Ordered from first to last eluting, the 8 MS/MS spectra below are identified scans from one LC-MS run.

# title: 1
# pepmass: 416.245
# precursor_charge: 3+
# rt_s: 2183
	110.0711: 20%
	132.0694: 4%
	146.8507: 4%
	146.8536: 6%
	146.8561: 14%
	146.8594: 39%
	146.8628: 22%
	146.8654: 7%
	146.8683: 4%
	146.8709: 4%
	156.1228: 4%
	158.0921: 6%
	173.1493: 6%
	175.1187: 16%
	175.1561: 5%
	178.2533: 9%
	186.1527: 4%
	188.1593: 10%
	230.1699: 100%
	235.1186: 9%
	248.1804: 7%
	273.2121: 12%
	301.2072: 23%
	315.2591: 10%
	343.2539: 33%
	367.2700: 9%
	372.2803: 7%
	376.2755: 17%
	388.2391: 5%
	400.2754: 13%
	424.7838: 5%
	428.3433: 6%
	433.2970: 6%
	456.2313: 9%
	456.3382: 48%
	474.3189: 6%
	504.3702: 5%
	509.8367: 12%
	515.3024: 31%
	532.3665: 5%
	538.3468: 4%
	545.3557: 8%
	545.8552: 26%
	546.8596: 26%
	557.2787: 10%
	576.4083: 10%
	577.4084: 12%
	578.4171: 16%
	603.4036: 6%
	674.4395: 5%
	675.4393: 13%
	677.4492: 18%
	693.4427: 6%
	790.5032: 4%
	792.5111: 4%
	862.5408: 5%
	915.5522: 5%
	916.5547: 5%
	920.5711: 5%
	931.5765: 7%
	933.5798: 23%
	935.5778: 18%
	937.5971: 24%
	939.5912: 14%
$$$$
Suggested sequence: (tmt)-LIPHTGSHR, near certain
Elemental formula: C52[13C]4H92N17[15N]O14
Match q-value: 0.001
Fragment assignments: 230.1699 -> intact tag, 456.3382 -> b2, 343.2539 -> b1, 110.0711 -> imm H, 175.1187 -> y1, 315.2591 -> a1, 557.2787 -> y5, 456.2313 -> y4, 428.3433 -> a2, 158.0921 -> y1-NH3

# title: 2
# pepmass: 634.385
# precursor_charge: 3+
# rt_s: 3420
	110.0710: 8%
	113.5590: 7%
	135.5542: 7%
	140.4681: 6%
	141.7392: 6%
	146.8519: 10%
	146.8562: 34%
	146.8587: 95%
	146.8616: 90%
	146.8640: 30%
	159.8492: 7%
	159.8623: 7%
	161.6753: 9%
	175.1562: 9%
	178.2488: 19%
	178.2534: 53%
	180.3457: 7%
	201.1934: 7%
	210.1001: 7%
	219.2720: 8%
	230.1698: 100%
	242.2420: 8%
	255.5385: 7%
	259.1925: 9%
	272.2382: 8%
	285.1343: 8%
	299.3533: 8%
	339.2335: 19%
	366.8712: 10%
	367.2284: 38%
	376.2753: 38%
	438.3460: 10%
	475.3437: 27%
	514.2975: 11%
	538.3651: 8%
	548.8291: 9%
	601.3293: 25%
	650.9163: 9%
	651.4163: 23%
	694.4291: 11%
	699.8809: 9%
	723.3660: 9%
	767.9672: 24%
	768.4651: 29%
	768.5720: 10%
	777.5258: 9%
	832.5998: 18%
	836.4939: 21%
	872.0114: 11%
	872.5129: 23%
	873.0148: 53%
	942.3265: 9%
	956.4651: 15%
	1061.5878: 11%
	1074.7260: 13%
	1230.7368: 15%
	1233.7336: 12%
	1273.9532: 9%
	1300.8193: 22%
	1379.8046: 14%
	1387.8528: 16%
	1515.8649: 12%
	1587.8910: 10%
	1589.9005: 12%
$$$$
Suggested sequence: (tmt)-HFSPEELK(tmt)VK(tmt), near certain
Elemental formula: C80[13C]12H148N17[15N]3O22
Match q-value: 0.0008
Fragment assignments: 230.1698 -> intact tag, 367.2284 -> b1, 376.2753 -> y1, 768.4651 -> y9(2+) 13C, 475.3437 -> y2, 601.3293 -> b3, 767.9672 -> y9(2+), 1300.8193 -> y7, 339.2335 -> a1, 832.5998 -> y3, 1387.8528 -> y8, 956.4651 -> b6, 1074.7260 -> y5, 514.2975 -> b2, 694.4291 -> y8(2+), 650.9163 -> y7(2+), 110.0710 -> imm H

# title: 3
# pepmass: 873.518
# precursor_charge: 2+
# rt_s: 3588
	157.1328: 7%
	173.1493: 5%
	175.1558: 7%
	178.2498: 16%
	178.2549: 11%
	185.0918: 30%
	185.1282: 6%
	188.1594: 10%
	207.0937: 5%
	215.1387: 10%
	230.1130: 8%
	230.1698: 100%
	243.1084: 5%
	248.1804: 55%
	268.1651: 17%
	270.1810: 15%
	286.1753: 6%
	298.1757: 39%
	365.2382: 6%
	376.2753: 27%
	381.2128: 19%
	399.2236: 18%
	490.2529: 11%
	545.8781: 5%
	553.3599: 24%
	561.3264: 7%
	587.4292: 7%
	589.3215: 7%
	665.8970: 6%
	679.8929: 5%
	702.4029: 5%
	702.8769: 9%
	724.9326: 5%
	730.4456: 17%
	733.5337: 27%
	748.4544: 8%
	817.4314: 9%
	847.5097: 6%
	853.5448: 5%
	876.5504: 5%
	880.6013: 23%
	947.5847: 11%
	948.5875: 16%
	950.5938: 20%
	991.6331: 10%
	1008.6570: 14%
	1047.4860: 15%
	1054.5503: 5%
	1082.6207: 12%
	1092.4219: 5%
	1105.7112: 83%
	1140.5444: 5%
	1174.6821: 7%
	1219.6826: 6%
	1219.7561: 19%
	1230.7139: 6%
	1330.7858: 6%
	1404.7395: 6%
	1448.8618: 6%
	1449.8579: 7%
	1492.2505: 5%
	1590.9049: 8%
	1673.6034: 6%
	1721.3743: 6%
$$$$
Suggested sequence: (ac)-AALTQNPQFK(tmt)K(tmt), near certain
Elemental formula: C74[13C]8H134N18[15N]2O21
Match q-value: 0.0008
Fragment assignments: 230.1698 -> intact tag, 1105.7112 -> y5, 298.1757 -> b3, 185.0918 -> b2, 733.5337 -> y2, 376.2753 -> y1, 553.3599 -> y5(2+), 880.6013 -> y3, 1219.7561 -> y6, 381.2128 -> b4-H2O, 399.2236 -> b4, 268.1651 -> internal ALT-H2O, 730.4456 -> internal PQFK(tmt), 270.1810 -> a3, 1008.6570 -> y4, 215.1387 -> internal LT, 991.6331 -> y4-NH3, 230.1130 -> internal TQ, 1449.8579 -> y8 13C, 157.1328 -> internal AL-CO, 185.1282 -> internal AL, 1448.8618 -> y8, 1330.7858 -> y7-NH3, 665.8970 -> y7-NH3(2+), 286.1753 -> internal ALT, 724.9326 -> y8(2+), 243.1084 -> internal QN

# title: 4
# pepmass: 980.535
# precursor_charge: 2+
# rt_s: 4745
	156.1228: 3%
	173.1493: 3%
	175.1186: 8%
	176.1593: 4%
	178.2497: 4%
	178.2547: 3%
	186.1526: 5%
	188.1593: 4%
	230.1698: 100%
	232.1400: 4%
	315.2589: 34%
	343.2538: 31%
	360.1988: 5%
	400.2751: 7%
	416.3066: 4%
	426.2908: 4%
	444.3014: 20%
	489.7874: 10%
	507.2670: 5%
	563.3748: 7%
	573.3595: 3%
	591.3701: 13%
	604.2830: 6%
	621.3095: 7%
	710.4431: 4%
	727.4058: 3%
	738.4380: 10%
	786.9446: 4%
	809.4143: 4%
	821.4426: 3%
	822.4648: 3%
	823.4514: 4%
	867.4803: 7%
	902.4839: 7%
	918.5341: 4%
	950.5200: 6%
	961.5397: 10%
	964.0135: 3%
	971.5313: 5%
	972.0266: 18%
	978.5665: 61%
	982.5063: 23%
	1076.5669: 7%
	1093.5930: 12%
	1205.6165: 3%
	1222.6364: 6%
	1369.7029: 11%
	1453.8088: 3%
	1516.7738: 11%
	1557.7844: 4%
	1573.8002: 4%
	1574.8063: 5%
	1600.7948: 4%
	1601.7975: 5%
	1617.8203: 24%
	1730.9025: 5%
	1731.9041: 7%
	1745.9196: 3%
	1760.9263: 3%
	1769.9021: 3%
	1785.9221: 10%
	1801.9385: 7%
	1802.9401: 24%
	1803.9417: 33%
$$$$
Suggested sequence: (tmt)-ITFFEDK(tmt)NFQGR, near certain
Elemental formula: C85[13C]8H140N20[15N]2O24
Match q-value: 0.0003
Fragment assignments: 230.1698 -> intact tag, 978.5665 -> y6, 315.2589 -> a1, 343.2538 -> b1, 1617.8203 -> y11, 982.5063 -> b6, 444.3014 -> b2, 972.0266 -> precursor-NH3(2+), 591.3701 -> b3, 1093.5930 -> y7, 1369.7029 -> y9, 1516.7738 -> y10, 489.7874 -> y6(2+), 961.5397 -> y6-NH3, 738.4380 -> b4, 175.1186 -> y1, 621.3095 -> y5, 867.4803 -> b5, 1076.5669 -> y7-NH3, 563.3748 -> a3, 604.2830 -> y5-NH3, 1222.6364 -> y8, 1601.7975 -> y11-NH3 13C, 360.1988 -> y3, 507.2670 -> y4, 971.5313 -> precursor-H2O(2+), 1600.7948 -> y11-NH3, 809.4143 -> y11(2+), 232.1400 -> y2, 710.4431 -> a4, 426.2908 -> b2-H2O, 416.3066 -> a2, 573.3595 -> b3-H2O, 1205.6165 -> y8-NH3, 1453.8088 -> b8, 727.4058 -> b8(2+)

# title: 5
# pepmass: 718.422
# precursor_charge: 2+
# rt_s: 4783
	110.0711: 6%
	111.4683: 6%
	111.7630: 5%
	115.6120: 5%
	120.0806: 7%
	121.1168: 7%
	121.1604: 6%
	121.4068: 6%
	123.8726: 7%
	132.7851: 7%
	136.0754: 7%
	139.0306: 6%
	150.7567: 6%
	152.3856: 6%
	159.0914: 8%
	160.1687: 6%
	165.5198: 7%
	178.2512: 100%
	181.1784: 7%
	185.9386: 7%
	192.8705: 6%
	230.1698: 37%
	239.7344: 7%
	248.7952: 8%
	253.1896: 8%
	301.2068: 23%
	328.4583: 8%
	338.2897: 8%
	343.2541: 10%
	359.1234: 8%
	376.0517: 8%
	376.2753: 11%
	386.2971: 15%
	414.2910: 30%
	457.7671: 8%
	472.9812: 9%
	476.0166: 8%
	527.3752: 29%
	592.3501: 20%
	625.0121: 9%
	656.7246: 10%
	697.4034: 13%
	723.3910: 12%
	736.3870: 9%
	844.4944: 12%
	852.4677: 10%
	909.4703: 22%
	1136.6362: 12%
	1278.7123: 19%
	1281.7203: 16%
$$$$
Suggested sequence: (tmt)-AIIWMSEK(tmt), near certain
Elemental formula: C61[13C]8H112N12[15N]2O16S
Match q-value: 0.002
Fragment assignments: 230.1698 -> intact tag, 414.2910 -> b2, 527.3752 -> b3, 301.2068 -> b1, 909.4703 -> y5, 592.3501 -> y3, 386.2971 -> a2, 844.4944 -> b5, 723.3910 -> y4, 376.2753 -> y1, 159.0914 -> imm W

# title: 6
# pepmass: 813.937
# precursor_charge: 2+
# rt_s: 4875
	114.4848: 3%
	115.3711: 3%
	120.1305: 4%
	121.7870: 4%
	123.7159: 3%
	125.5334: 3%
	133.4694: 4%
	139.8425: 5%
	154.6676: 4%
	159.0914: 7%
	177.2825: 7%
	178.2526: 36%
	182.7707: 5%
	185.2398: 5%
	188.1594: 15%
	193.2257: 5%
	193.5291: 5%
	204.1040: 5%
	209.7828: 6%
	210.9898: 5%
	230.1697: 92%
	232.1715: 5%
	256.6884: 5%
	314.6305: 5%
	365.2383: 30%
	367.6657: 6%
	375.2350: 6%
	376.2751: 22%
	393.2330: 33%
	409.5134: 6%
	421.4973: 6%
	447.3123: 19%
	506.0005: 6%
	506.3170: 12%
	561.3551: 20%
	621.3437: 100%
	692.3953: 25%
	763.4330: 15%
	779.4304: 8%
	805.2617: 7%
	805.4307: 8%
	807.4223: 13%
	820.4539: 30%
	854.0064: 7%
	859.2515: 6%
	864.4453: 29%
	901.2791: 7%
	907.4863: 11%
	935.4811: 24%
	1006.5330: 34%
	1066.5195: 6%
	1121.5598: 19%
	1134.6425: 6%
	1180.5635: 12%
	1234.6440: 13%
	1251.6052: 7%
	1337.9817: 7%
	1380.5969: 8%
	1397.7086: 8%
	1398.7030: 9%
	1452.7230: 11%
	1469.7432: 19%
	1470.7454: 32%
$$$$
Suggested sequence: (tmt)-YLDWGAMNAK(tmt), near certain
Elemental formula: C69[13C]8H117N15[15N]2O19S
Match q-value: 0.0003
Fragment assignments: 621.3437 -> b3, 230.1697 -> intact tag, 1006.5330 -> y7, 393.2330 -> b1, 820.4539 -> y6, 365.2383 -> a1, 864.4453 -> b5, 692.3953 -> y4, 935.4811 -> b6, 376.2751 -> y1, 561.3551 -> y3, 1121.5598 -> y8, 447.3123 -> y2, 763.4330 -> y5, 1234.6440 -> y9, 807.4223 -> b4, 506.3170 -> b2, 1180.5635 -> b8, 907.4863 -> a6, 779.4304 -> a4, 805.4307 -> precursor-NH3(2+), 159.0914 -> imm W, 1251.6052 -> b9, 1066.5195 -> b7

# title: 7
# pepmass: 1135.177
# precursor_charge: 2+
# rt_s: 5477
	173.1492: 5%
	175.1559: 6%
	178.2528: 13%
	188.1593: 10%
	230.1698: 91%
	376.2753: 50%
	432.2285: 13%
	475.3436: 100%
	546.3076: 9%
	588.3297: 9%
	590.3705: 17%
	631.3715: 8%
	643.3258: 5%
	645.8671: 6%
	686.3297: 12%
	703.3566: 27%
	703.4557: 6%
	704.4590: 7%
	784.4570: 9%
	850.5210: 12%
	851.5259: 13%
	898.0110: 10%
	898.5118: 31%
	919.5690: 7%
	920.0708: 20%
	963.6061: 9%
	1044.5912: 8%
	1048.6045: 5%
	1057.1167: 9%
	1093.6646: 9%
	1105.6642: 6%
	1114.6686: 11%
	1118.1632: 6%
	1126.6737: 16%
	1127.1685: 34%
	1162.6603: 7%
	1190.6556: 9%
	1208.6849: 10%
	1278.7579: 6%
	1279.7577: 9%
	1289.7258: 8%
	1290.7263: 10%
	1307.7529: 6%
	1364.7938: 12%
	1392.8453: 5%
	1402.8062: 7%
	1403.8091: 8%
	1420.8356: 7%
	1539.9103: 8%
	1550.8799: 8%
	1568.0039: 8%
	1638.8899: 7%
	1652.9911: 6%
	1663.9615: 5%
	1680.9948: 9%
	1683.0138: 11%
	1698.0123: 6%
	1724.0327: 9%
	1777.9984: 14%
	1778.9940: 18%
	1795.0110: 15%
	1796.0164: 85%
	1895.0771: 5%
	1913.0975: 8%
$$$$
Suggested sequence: (tmt)-SDRDK(tmt)FVIFLDVK(tmt), near certain
Elemental formula: C97[13C]12H176N21[15N]3O27
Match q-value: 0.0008
Fragment assignments: 475.3436 -> y2, 230.1698 -> intact tag, 376.2753 -> y1, 1127.1685 -> precursor-NH3(2+) 13C, 703.3566 -> b4, 1778.9940 -> b11-NH3 13C, 590.3705 -> y3, 1126.6737 -> precursor-NH3(2+), 1795.0110 -> b11, 1777.9984 -> b11-NH3, 432.2285 -> b2, 850.5210 -> y5, 686.3297 -> b4-NH3, 898.0110 -> b11(2+), 1290.7263 -> b7-NH3 13C, 1190.6556 -> b6-NH3, 588.3297 -> b3, 963.6061 -> y6, 1403.8091 -> b8-NH3 13C, 1289.7258 -> b7-NH3, 1402.8062 -> b8-NH3, 919.5690 -> y11(2+), 703.4557 -> y4

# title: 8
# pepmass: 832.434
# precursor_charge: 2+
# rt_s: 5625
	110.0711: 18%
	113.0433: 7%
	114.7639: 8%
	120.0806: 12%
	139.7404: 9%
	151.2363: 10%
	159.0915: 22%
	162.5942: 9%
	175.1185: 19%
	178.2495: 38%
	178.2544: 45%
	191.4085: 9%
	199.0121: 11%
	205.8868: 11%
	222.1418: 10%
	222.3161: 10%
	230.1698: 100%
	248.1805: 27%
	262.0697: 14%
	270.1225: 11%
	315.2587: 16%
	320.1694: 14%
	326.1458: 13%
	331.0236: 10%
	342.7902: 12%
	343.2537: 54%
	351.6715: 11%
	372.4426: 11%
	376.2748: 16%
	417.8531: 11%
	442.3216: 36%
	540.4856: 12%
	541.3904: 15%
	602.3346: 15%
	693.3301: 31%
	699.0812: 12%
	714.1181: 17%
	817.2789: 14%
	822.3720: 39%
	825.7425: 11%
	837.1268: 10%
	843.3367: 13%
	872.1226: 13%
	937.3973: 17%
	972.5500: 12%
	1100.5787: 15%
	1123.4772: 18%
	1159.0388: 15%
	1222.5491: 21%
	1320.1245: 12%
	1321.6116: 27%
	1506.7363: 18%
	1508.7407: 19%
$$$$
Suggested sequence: (tmt)-IVVWDEEGFQGR, near certain
Elemental formula: C73[13C]4H115N18[15N]O22
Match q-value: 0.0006
Fragment assignments: 230.1698 -> intact tag, 343.2537 -> b1, 822.3720 -> y7, 442.3216 -> b2, 693.3301 -> y6, 1321.6116 -> y11, 159.0915 -> imm W, 1222.5491 -> y10, 175.1185 -> y1, 1123.4772 -> y9, 937.3973 -> y8, 315.2587 -> a1, 1100.5787 -> b7, 541.3904 -> b3, 120.0806 -> imm F

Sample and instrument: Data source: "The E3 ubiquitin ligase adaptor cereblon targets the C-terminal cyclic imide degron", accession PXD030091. The study's record names Homo sapiens and Bos taurus. Digestion was done with trypsin. Run on Orbitrap Fusion Lumos, fragmented with HCD.